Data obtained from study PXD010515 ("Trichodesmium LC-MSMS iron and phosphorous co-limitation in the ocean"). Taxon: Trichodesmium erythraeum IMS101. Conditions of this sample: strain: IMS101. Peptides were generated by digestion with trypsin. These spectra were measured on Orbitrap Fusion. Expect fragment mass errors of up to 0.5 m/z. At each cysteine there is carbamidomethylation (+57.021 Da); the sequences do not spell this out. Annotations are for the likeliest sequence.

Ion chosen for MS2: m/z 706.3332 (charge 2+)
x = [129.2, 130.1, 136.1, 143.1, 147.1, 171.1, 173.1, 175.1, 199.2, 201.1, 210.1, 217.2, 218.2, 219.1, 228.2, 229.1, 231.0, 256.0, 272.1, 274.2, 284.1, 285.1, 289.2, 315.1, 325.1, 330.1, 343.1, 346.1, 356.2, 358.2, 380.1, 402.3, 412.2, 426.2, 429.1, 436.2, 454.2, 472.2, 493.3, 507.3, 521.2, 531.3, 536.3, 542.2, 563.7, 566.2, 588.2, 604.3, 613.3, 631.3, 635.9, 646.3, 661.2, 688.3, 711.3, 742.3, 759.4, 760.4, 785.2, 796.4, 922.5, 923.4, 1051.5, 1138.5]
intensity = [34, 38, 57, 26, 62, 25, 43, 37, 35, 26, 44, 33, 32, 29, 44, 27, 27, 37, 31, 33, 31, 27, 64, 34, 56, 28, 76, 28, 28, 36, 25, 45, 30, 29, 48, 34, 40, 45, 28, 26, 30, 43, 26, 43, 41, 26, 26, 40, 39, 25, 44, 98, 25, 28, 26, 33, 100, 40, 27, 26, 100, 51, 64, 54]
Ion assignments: 147.1 (y1 +K); 289.2 (y3 +AA); 402.3 (y4 +L); 531.3 (y5 +E); 646.3 (y6 +D); 759.4 (y7 +L); 380.1 (y7²⁺); 922.5 (y8 +Y); 1051.5 (y9 +E); 1138.5 (y10 +S); 173.1 (b2 +DG); 274.2 (b3 +T); 201.1 (y2-NH3); 343.1 (b4-H2O); 136.1 (immonium Y); 760.4 (y7 iso1); 923.4 (y8 iso1)
Ranked matches:
1. DGTSEYLDELAAK 0.99
PTMs: none
Formula: C60H94N14O25
Error: +0.3 ppm
Share of listed intensity explained: 39%
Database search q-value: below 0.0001
Source protein: Glycosyl transferase, group 1 (Tery_2168, Q113C3)
Observed mass: 1410.652 Da